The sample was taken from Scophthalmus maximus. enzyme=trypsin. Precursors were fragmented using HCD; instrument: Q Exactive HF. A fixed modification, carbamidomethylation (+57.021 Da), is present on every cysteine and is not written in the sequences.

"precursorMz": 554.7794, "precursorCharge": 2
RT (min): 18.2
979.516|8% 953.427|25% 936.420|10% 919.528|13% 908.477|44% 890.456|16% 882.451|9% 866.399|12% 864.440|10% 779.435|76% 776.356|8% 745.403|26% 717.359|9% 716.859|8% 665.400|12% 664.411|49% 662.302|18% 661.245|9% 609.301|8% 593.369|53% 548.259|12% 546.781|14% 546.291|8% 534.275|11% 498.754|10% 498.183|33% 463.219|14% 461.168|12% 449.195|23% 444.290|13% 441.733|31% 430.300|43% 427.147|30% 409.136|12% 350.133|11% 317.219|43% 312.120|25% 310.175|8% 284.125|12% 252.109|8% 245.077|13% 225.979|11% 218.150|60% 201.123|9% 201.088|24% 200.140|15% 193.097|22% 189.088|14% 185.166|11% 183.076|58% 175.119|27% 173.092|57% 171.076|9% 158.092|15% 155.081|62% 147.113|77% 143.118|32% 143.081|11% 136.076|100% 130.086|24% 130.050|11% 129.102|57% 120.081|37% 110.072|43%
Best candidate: EAEDAYLVAK
Estimated confidence: 0.99
Modified residues: none
Monoisotopic mass: 1107.5448 Da
Error: -0.5 ppm
Backbone bonds with an ion: 9 of 9
Measured neutral mass: 1107.544 Da
Identified fragments: 129.102 = y1-H2O+, 130.086 = y1-NH3+, 136.076 = imm(Y), 147.113 = y1+, 173.092 = a2+, 183.076 = b2-H2O+, 200.140 = y2-H2O+, 201.088 = b2+, 201.123 = y2-NH3+, 218.150 = y2+, 245.077 = internal-ED, 312.120 = b3-H2O+, 317.219 = y3+, 350.133 = internal-DAY, 427.147 = b4-H2O+, 430.300 = y4+, 463.219 = internal-DAYL, 498.183 = b5-H2O+, 593.369 = y5+, 661.245 = b6-H2O+, 664.411 = y6+, 779.435 = y7+, 890.456 = y8-H2O+, 908.477 = y8+, 979.516 = y9+
Apparently also in the isolation window: NACDHLSGFNVCNR/3 at m/z 555.24, with 175.119 = y1+, 449.195 = y3+, 548.259 = y4+, 662.302 = y5+, 866.399 = y7+, 953.427 = y8+